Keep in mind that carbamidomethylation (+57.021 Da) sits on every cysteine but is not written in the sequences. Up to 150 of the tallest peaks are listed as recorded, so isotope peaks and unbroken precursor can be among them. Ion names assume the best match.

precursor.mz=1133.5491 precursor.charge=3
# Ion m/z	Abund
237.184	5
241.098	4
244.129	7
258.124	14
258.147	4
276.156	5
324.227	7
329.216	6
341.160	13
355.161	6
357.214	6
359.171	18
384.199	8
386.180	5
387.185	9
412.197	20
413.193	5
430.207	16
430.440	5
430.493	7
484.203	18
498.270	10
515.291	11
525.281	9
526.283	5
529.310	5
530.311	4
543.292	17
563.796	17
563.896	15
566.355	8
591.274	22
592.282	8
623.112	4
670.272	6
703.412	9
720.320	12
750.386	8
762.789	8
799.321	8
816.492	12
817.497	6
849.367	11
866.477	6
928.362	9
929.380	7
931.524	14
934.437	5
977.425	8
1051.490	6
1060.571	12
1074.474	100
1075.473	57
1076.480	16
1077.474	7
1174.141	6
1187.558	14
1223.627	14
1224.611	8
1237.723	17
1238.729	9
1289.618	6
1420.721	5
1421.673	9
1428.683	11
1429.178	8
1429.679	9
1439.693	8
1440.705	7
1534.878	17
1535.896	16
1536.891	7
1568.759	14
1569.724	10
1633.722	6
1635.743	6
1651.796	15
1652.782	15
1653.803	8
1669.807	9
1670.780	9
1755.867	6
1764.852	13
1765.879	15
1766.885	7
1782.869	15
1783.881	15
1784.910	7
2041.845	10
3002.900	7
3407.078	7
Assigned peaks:
- 244.129: internal ATA
- 258.124: b2
- 258.147: y2-18
- 276.156: y2
- 324.227: internal IPL
- 341.160: b3-18
- 355.161: internal PQE
- 357.214: internal ATAI
- 359.171: b3
- 387.185: y3-18
- 412.197: b4-18
- 430.207: b4
- 484.203: internal PQEE
- 525.281: b5-18
- 526.283: b5-18+i
- 543.292: b5
- 566.355: internal PLLLE
- 591.274: y4
- 592.282: y4+i
- 703.412: internal PLLLEH
- 720.320: y5
- 799.321: internal PQEEWE
- 849.367: y6
- 977.425: y7
- 1074.474: y8
- 1075.473: y8+i
- 1076.480: y8+2i
- 1187.558: y9
- 1428.683: y23(2+)
- 1429.178: y23(2+)+i
- 1429.679: y23(2+)+2i
- 1633.722: y13
Top hit: WATAIPLLLEHLDEYSEETLPQEEWEEK - strong, 90%
Modifications: none
Formula: C155H228N34O52
Calculated mass: 3397.6242 Da
Explained intensity: 48%
Backbone bonds with an ion: 12 of 27
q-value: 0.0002
Precursor neutral mass: 3397.625 Da
Order not fixed by the main ion series: W1-A2, P6-Y15, S16-T19, W25-E26, E27-K28

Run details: The sample analysed here came from Ovis aries. Recorded for this sample: strain: hair sheep. Protease for the digest: trypsin. MS used: Q Exactive Plus.